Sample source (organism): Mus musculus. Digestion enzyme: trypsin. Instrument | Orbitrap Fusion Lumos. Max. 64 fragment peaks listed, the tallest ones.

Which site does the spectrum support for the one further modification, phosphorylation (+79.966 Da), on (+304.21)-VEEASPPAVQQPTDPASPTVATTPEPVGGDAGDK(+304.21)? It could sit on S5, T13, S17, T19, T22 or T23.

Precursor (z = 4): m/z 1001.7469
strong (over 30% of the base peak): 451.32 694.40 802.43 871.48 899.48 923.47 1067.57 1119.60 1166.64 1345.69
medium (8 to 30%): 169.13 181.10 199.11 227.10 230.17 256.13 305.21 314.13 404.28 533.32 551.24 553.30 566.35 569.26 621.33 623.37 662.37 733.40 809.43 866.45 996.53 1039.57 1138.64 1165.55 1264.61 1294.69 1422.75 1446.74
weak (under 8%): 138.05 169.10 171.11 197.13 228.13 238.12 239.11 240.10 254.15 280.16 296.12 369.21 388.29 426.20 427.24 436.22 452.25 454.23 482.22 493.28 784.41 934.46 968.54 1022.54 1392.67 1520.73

The site is S5, that is, (+304.21)-VEEAS(+79.97)PPAVQQPTDPASPTVATTPEPVGGDAGDK(+304.21). There is a fit between b8 at 1165.55, b9 at 1264.61 and b10 at 1392.67 and S5, and none between b8 at 1165.55, b9 at 1264.61 and b10 at 1392.67 and T13. A fit to b8 at 1165.55, b9 at 1264.61 and b10 at 1392.67 is obtained with S5 and not with S17. b8 at 1165.55, b9 at 1264.61 and b10 at 1392.67 can be matched with the modification on S5, but not with it on T19.

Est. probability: 99%
Annotated peaks: 451.32 y1; 566.35 y2; 623.37 y3; 694.40 y4; 809.43 y5; 866.45 y6; 923.47 y7; 1022.54 y8; 1119.60 y9; 1345.69 y11; 1446.74 y12; 404.28 b1; 533.32 b2; 662.37 b3; 733.40 b4; 1165.55 b8; 1264.61 b9; 1392.67 b10; 1520.73 b11; 802.43 b5-H3PO4; 899.48 b6-H3PO4; 996.53 b7-H3PO4; 1067.57 b8-H3PO4; 1166.64 b9-H3PO4; 1294.69 b10-H3PO4; 1422.75 b11-H3PO4; 169.10 internal PA; 169.13 internal PV-CO; 171.11 internal AV; 181.10 internal PT-H2O; 197.13 internal PV; 199.11 internal PT; 227.10 internal PE; 228.13 internal VQ; 254.15 internal PVG; 296.12 internal PTD-H2O; 314.13 internal PTD; 369.21 internal PTVA; 426.20 internal PVGGD; 454.23 internal PASPT; 482.22 internal PTDPA; 493.28 internal PPAVQ; 553.30 internal PASPTV; 569.26 internal PTDPAS; 621.33 internal PPAVQQ; 305.21 cleaved tag